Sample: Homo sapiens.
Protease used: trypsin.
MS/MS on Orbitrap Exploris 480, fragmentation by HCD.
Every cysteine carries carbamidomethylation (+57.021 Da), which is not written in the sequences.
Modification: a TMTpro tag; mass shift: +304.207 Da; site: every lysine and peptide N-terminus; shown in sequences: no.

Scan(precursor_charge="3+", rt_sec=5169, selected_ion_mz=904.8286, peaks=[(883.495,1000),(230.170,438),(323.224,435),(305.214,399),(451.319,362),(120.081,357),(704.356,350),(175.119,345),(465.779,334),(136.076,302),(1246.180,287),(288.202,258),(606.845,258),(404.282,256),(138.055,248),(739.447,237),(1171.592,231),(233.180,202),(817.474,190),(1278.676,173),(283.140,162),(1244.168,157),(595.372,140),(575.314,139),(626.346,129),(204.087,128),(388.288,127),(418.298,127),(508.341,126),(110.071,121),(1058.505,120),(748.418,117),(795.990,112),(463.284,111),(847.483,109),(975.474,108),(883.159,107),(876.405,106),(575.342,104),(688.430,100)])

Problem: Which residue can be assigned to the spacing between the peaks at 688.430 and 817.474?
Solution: The residue matching the gap of 129.044 is glutamate (E), residue mass 129.043.

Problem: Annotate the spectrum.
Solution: 175.12 (y1); 288.20 (y2); 575.31 (y5); 704.36 (y6); 876.41 (y8); 975.47 (y9); 404.28 (b1); 575.34 (b3); 688.43 (b4); 817.47 (b5); 739.45 (b8 2+); 795.99 (b9 2+); 1058.51 (y10-CH4SO); 1171.59 (y11-CH4SO); 883.50 (precursor-CH4SO 3+); 305.21 (cleaved tag)

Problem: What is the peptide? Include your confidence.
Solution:
* VGNIEIKDLM(ox)VGDEASELR (confidence 99%)

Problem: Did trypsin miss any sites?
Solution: 1, after K7.

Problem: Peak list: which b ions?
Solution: b1, b3, b4, b5, b8 and b9.

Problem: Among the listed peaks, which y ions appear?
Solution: y1, y2, y5, y6, y8 and y9.